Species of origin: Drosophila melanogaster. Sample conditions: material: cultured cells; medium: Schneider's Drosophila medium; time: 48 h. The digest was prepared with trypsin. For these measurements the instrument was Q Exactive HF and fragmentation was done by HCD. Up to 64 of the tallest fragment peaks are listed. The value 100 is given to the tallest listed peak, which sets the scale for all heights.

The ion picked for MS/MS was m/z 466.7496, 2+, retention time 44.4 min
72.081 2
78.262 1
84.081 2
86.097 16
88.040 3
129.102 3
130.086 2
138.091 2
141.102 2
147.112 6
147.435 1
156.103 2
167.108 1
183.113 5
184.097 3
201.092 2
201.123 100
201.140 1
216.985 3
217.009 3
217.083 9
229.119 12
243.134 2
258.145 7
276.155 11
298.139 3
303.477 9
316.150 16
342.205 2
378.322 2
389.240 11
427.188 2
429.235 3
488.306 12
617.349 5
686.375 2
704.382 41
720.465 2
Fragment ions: imm(V) = 72.081, imm(K-NH3) = 84.081, imm(L/I) = 86.097, a1 = 88.040, y1-H2O = 129.102, y1-NH3 = 130.086, y1 = 147.112, a2 = 201.123, internal-SE = 217.083, b2 = 229.119, internal-LE = 243.134, y2-H2O = 258.145, y2 = 276.155, b3-H2O = 298.139, b3 = 316.150, y3 = 389.240, internal-LSEV = 429.235, y4 = 488.306, y5 = 617.349, y6-H2O = 686.375, y6 = 704.382
Possible sequences:
1) DLSEVLEK: near certain
Modified residues: none | Formula: C40H69N9O16 | Theoretical neutral mass: 931.4862 Da | Precursor mass error: -1.7 ppm | Share of listed intensity explained: 86% | Bond coverage: 6 of 7 | Precursor neutral mass: 931.485 Da